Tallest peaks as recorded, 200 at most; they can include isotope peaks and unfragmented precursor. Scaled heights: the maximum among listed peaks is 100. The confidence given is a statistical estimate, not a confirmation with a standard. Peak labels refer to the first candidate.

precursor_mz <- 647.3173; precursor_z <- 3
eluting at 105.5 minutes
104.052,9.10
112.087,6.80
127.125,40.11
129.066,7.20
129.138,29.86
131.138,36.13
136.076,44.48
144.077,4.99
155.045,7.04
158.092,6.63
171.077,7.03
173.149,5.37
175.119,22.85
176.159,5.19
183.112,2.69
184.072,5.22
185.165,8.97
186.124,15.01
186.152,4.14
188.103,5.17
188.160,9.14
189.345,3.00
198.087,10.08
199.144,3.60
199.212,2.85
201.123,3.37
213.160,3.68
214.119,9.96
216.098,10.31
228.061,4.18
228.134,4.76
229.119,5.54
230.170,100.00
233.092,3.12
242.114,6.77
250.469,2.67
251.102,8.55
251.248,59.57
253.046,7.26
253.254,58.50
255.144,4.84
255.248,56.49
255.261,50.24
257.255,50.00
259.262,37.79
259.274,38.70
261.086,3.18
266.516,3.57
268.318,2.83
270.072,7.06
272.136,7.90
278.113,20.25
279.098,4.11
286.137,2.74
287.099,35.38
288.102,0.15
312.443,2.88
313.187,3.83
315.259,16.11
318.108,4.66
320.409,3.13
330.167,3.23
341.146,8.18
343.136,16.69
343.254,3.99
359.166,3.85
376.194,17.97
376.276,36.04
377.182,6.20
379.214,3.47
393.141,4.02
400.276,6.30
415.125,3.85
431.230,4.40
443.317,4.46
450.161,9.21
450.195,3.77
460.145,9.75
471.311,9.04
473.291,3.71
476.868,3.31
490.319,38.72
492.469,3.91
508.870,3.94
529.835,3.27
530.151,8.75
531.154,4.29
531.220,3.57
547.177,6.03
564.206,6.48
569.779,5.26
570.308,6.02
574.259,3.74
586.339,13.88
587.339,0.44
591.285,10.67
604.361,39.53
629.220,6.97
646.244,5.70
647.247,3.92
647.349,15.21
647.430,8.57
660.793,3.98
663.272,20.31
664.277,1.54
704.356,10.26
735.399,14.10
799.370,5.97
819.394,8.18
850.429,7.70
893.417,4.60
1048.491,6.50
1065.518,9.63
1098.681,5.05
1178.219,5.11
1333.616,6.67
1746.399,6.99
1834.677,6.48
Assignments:
y1 +K[+229.1629] 376.276
y2 +N 490.319
y3 +N 604.361
y4 +M 735.399
y5 +D 850.429
y7 +NT 1065.518
b3 +NGD 287.099
b4 +Y 450.161
b5 +N 564.206
b6 +V 663.272
y2-NH3 473.291
y7-NH3 1048.491
b2-NH3 155.045
b3-NH3 270.072
b5-NH3 547.177
a2 144.077
int(NVV) 313.187
int(YNV) 377.182
int(DYN) 393.141
Imm-M 104.052
Imm-Y 136.076
intact tag 230.170
tag reporter 127.125
tag reporter 129.138
tag reporter 131.138
b3 13C 288.102
b6 13C 664.277
Top candidate: NGDYNVVINTDMNNK[+229.1629]
Certainty: high, 99%
Competing matches: none found
Modifications: a TMT 6/10/11-plex tag on K15
Precursor mass error: -0.4 ppm
Bond coverage: 10 of 14
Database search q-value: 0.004
Neutral mass: 1938.930 Da
Residues whose order the peaks leave open: N1-D3, V7-I8, N9-T10

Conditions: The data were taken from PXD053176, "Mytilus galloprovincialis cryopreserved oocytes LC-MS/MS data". The sample derives from Mytilus galloprovincialis. Peptides were produced with trypsin as the protease. The spectra were recorded on LTQ Orbitrap Elite.